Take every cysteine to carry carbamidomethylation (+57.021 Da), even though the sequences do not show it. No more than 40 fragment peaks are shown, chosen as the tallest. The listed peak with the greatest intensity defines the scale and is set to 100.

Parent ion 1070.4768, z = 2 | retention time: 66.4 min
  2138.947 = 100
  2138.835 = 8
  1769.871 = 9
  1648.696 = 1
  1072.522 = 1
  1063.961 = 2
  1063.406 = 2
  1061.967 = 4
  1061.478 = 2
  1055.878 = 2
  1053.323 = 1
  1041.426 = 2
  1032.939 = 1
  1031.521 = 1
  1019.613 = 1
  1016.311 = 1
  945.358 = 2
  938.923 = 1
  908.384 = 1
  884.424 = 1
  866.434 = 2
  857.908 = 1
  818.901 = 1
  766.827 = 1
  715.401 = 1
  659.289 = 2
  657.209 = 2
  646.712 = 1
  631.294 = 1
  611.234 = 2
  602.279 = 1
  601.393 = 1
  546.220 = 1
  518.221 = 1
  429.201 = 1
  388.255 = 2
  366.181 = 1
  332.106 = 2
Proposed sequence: NYMHIGIDAAELQM[Oxidation]GDSMK
Confidence in the match: 35%
Other contenders: NYMHIGIDAAELQMGDSM[Oxidation]K, probability 20%; other, probability 45%
Same sequence; the site is what is uncertain.
Labelled peaks (first sequence): 518.221 a4; 546.220 b4; 659.289 b5; 857.908 y16-NH3^2; 908.384 y8-NH3; 1061.478 precursor-H2O^2; 1061.967 precursor-NH3^2

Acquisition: Proteins were proteolysed with trypsin. Note that the instrument was timsTOF Pro.